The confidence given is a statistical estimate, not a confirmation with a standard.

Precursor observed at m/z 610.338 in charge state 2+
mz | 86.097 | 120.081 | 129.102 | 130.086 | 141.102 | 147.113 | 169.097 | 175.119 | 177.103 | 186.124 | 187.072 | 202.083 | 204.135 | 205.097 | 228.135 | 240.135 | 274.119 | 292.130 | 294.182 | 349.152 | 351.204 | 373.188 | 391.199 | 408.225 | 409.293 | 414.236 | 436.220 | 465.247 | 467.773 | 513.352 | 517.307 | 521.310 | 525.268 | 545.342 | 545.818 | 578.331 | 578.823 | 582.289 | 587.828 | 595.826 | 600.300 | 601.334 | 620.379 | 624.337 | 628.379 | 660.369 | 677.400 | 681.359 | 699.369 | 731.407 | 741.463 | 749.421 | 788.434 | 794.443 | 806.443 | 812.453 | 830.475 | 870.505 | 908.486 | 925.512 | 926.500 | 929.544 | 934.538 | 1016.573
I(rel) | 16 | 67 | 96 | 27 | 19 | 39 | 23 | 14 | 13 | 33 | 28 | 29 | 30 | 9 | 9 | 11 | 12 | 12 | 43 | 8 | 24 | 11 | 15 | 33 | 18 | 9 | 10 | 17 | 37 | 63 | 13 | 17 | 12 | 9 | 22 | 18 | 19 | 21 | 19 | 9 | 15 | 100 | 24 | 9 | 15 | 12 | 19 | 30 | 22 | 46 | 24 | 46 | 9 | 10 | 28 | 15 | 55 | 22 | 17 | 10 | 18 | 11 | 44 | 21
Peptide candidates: unassigned
Neutral mass: 1218.661 Da

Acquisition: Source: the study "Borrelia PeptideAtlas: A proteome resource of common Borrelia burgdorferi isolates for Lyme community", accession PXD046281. Sample origin: Borreliella burgdorferi. The sample: run type: fraction series; strain: B31-5A4; extract: total proteome, high pH reversed-phase fractionation; fraction: fraction 3.